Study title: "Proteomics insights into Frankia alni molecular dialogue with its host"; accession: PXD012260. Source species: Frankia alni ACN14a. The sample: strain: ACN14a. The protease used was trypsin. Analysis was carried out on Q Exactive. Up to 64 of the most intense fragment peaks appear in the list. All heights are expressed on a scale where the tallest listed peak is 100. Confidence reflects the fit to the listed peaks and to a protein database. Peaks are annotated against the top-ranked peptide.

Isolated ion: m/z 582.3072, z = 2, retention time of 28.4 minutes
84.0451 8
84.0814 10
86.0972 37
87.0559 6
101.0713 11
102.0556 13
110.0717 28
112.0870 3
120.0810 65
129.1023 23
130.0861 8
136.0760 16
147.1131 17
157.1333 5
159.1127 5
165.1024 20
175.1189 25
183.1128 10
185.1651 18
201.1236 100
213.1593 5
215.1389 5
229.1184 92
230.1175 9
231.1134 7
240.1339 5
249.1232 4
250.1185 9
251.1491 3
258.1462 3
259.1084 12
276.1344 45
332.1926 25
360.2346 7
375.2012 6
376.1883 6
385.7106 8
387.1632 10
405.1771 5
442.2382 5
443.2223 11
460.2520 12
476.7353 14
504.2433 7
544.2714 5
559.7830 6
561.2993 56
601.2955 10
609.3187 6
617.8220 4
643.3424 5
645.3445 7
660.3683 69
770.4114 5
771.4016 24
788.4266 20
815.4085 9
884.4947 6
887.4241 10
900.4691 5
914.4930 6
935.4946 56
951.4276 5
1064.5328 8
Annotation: 147.1131 is y1, 332.1926 is y3, 460.2520 is y4, 561.2993 is y5, 660.3683 is y6, 788.4266 is y7, 935.4946 is y8, 1064.5328 is y9, 229.1184 is b2, 376.1883 is b3, 504.2433 is b4, 129.1023 is y1-H2O, 130.0861 is y1-NH3, 258.1462 is y2-NH3, 442.2382 is y4-H2O, 443.2223 is y4-NH3, 544.2714 is y5-NH3, 643.3424 is y6-NH3, 770.4114 is y7-H2O, 771.4016 is y7-NH3, 385.7106 is y7-H2O++, 201.1236 is a2, 276.1344 is int(FQ), 375.2012 is int(FQV), 387.1632 is int(EFQ-H2O), 405.1771 is int(EFQ), 84.0451 is Imm-E-H2O, 84.0814 is Imm-K-NH3, 101.0713 is Imm-Q, 102.0556 is Imm-E, 120.0810 is Imm-F
Putative IDs:
#1 VEFQVTQGQK [99%]
Modifications: none
Molecular formula: C51H82N14O17
Matched intensity: 69%
Cleavages seen: 8 of 9
Protein: Cold-shock protein nucleic acid-binding domain (cspD, Q0RT26)
Position in protein: 48-57
Precursor neutral mass: 1162.600 Da
Residues whose order the peaks leave open: G8-Q9